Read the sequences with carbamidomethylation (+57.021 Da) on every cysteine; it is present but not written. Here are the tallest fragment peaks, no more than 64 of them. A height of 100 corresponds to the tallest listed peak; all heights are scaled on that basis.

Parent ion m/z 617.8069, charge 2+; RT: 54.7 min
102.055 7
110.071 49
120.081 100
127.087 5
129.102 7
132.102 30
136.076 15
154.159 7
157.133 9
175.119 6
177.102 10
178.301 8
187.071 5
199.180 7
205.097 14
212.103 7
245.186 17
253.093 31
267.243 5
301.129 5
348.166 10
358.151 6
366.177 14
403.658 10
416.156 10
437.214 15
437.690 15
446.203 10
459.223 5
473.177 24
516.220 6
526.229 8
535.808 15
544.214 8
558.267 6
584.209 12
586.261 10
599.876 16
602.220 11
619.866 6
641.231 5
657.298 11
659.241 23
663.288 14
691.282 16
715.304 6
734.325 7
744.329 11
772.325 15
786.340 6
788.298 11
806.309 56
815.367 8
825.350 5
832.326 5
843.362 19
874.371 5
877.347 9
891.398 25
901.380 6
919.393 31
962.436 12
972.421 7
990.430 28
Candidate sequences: {"FGEGYHDLALL": "high, 99%"}
Modifications: none
Precursor mass error: -3.0 ppm
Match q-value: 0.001
Protein match: Peptidase S1 domain-containing protein (O3P69_007128, A0AAW0V5M2)
Location: 268-278
Observed mass: 1233.599 Da
Peptide ends: one end was not made by the enzyme
Peak assignments:
102.055 7 imm. E
110.071 49 imm. H
120.081 100 imm. F
127.087 5 ?
129.102 7 ?
132.102 30 y1
136.076 15 imm. Y
154.159 7 ?
157.133 9 ?
175.119 6 ?
177.102 10 a2
178.301 8 ?
187.071 5 internal-GE
199.180 7 ?
205.097 14 b2
212.103 7 ?
245.186 17 y2
253.093 31 internal-HD
267.243 5 ?
301.129 5 internal-YH
348.166 10 ?
358.151 6 internal-GYH
366.177 14 internal-HDL
403.658 10 b7(2+)
416.156 10 internal-YHD
437.214 15 internal-HDLA
437.690 15 ?
446.203 10 ?
459.223 5 ?
473.177 24 internal-GYHD
516.220 6 ?
526.229 8 ?
535.808 15 ?
544.214 8 ?
558.267 6 ?
584.209 12 ?
586.261 10 ?
599.876 16 ?
602.220 11 ?
619.866 6 ?
641.231 5 ?
657.298 11 ?
659.241 23 ?
663.288 14 a6
691.282 16 b6
715.304 6 ?
734.325 7 ?
744.329 11 ?
772.325 15 ?
786.340 6 ?
788.298 11 b7-18
806.309 56 b7
815.367 8 ?
825.350 5 ?
832.326 5 ?
843.362 19 ?
874.371 5 ?
877.347 9 ?
891.398 25 a8
901.380 6 b8-18
919.393 31 b8
962.436 12 a9
972.421 7 b9-18
990.430 28 b9

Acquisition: Taxon: Scylla paramamosain. The peptides come from proteins digested with trypsin. Instrument and fragmentation method: Orbitrap Fusion Lumos, HCD.